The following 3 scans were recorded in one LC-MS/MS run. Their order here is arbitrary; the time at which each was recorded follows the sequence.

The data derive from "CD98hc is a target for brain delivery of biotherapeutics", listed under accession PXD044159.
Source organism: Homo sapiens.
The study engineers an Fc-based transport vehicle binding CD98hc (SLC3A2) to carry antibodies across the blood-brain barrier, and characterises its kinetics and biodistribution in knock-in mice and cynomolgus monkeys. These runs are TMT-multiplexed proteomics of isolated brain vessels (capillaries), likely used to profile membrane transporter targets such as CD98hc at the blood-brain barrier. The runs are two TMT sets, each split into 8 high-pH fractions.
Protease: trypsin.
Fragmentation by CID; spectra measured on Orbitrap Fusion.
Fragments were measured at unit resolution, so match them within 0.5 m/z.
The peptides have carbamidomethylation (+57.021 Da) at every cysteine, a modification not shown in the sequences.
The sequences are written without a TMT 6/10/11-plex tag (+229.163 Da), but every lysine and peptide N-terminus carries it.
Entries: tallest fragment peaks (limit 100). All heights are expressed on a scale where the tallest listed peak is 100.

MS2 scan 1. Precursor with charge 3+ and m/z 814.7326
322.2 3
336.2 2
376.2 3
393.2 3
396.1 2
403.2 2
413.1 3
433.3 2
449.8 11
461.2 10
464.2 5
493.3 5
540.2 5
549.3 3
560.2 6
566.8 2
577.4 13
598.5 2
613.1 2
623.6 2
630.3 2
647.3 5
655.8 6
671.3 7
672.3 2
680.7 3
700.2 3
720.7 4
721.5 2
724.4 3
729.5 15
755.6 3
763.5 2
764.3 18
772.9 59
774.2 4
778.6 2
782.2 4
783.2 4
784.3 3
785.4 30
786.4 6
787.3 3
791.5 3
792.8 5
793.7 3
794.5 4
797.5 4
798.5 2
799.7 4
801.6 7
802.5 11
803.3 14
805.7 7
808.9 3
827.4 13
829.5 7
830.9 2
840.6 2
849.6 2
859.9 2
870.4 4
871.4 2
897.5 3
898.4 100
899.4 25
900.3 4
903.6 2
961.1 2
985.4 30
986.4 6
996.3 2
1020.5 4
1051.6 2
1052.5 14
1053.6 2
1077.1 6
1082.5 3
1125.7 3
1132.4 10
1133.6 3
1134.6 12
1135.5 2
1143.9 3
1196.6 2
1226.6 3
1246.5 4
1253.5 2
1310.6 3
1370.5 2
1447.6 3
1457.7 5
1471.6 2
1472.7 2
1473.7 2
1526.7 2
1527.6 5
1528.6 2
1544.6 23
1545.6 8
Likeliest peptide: ACPLNIPSNNFSPTCHLDR, firm, 99%
Fragment assignments: 898.4 = y7 or b6, 772.9 = y13^2+ or b12^2+, 785.4 = b5, 985.4 = y8, 1544.6 = y13, 729.5 = b11^2+, 1134.6 = b18^2+, 449.8 = y7^2+ or b6^2+, 461.2 = b2, 1132.4 = y9, 1545.6 = y13 isotope, 671.3 = b4, 829.5 = y14^2+, 786.4 = b5 isotope, 1077.1 = b17^2+, 986.4 = y8 isotope, 1457.7 = b11, 1020.5 = b16^2+, 1246.5 = y10, 680.7 = y11^2+, 724.4 = y12^2+, 1133.6 = y9 isotope, 1447.6 = y12, 1082.5 = b8, 700.2 = y5, 1310.6 = b10, 403.2 = y3, 1196.6 = b9, 672.3 = b4 isotope, 566.8 = y9^2+
Eluted at 86.3 min

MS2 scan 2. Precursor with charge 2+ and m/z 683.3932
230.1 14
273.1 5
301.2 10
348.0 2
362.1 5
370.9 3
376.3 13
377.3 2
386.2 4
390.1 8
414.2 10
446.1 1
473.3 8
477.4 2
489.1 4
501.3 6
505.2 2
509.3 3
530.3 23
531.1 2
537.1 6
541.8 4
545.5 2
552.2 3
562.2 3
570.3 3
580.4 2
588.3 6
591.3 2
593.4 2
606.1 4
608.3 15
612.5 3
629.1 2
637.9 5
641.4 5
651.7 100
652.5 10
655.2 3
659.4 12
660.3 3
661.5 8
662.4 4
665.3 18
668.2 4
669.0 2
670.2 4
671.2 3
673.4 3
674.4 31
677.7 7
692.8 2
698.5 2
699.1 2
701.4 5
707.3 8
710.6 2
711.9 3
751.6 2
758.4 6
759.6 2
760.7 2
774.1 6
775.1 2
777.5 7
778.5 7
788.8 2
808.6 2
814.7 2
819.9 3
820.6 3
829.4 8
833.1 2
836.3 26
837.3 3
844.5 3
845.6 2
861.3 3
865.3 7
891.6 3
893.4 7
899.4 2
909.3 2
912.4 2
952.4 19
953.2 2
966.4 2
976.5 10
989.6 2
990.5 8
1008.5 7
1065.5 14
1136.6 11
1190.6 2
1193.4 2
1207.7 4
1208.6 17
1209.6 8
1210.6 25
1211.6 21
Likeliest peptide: ALSSLCEK, firm, 99%
Fragment assignments: 674.4 = parent-18^2+, 952.4 = y6, 665.3 = y3, 1065.5 = y7, 376.3 = y1, 301.2 = b1, 414.2 = b2, 473.3 = a3, 990.5 = b7, 501.3 = b3, 588.3 = b4, 273.1 = a1, 701.4 = b5, 386.2 = a2, 861.3 = b6, 570.3 = b4-18, 377.3 = y1 isotope, 505.2 = y2
Eluted at 57.1 min

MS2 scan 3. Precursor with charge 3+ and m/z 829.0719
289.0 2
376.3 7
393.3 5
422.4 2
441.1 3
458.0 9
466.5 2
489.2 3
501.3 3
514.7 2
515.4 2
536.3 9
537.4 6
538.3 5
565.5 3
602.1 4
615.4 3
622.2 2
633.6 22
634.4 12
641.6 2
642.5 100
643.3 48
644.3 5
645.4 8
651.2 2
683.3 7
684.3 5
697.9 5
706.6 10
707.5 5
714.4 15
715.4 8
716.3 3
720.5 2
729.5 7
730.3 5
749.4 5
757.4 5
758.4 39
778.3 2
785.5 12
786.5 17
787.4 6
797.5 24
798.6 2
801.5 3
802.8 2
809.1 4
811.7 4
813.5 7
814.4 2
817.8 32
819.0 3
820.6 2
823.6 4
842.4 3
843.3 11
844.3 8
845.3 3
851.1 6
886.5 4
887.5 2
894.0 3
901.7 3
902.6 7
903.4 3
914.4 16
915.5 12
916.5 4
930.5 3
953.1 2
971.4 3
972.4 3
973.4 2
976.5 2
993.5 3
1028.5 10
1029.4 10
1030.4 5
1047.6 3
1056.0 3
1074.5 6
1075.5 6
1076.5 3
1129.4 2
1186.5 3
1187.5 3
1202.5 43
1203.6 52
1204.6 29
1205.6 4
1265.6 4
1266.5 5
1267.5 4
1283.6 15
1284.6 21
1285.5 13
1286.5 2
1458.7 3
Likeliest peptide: GTLGGVAECQPGTGQCFCK, firm, 99%
Fragment assignments: 642.5 = y9^2+, 1202.5 = b10, 758.4 = b14^2+, 786.5 = y11^2+, 914.4 = b8, 714.4 = b6, 1283.6 = y9, 915.5 = b8 isotope, 785.5 = b7, 843.3 = y4, 706.6 = y10^2+, 1028.5 = y6, 536.3 = y2, 458.0 = b8^2+, 715.4 = b6 isotope, 376.3 = y1, 683.3 = y3, 1074.5 = b9, 1265.6 = y9-18, 501.3 = b3, 971.4 = y5, 615.4 = b5, 1186.5 = y8, 1129.4 = y7
Eluted at 75.5 min